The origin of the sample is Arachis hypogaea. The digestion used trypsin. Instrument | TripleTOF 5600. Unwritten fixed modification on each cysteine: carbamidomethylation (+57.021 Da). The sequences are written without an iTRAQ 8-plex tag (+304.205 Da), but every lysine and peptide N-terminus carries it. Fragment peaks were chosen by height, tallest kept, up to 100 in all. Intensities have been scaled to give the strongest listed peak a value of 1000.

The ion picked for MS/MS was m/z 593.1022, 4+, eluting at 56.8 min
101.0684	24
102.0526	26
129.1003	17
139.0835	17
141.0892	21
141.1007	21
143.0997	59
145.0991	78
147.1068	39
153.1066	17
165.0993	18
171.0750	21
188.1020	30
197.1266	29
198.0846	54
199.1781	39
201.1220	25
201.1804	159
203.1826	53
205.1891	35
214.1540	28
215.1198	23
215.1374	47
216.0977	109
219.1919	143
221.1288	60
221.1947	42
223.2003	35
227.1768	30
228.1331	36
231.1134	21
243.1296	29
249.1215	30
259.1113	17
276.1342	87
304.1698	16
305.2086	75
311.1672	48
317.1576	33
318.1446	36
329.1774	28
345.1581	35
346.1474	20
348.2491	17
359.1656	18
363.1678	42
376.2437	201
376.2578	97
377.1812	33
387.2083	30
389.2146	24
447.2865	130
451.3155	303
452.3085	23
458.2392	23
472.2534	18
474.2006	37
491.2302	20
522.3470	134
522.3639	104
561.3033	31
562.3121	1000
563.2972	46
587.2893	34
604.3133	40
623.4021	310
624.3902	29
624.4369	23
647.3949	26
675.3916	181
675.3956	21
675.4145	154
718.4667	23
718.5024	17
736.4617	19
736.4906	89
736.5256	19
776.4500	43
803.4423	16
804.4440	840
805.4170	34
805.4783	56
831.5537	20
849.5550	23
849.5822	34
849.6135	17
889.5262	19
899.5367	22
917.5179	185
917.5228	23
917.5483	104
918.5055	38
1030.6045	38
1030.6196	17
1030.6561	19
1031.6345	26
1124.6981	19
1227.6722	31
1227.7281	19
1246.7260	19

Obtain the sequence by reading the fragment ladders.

Precursor neutral mass is 2368.380 Da (m/z 593.1022, charge state 4+).

y series, read from the C-terminus, starting from water plus a proton (19.018):
y1 451.3155: +432.2977 = K(+304.21)
y2 522.3470: +71.0315 = A
y3 623.4021: +101.0551 = T
y4 736.4906: +113.0885 = L/I
y? 1124.6981: +388.2075 = an unresolved gap
From the end of the y ladder to the whole peptide (MH+): 1244.69 = an unresolved gap

b series, reading in from the N-terminus, initial value a proton (1.007):
b1 376.2437: +375.2364 = A with the terminal +304.21
b2 447.2865: +71.0428 = A
b3 562.3121: +115.0256 = D
b4 675.3956: +113.0835 = L/I
b5 804.4440: +129.0484 = E
b6 917.5228: +113.0788 = L/I
b7 1030.6045: +113.0817 = L/I

The complement of y 1124.6981 lies 215.09 from b 1030.6045: possibly N + T, or Q + S

What the steps support is AADLELL(215.09 Da)(388.2075 Da)LTAK; they leave the rest open. Read L as L or I.

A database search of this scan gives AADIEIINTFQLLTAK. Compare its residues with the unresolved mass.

215.09 = NT (calculated 215.091)
388.2075 = FQL (calculated 388.211)
Its calculated mass is 2368.383 Da, and the precursor gives 2368.380.

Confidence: secure
Fragment assignments: 562.3121: b(3), 804.4440: b(5), 623.4021: y(3), 451.3155: y(1), 376.2437: b(1), 522.3470: y(2), 447.2865: b(2), 216.0977: internal NT, 736.4906: y(4), 276.1342: internal FQ, 221.1288: internal TF-CO, 215.1374: internal LT, 363.1678: internal NTF, 199.1781: internal II-CO, 1030.6045: b(7), 228.1331: internal IN, 345.1581: internal NTF-H2O, 377.1812: internal TFQ, 1227.6722: b(9)-H2O, 249.1215: internal TF, 227.1768: internal II, 188.1020: internal NT-CO, 197.1266: internal LT-H2O, 389.2146: internal FQL, 917.5228: b(6), 718.4667: y(4)-H2O, 675.3956: b(4), 231.1134: internal TF-H2O, 831.5537: y(5)-H2O, 889.5262: a(6), 1124.6981: y(7), 348.2491: a(1)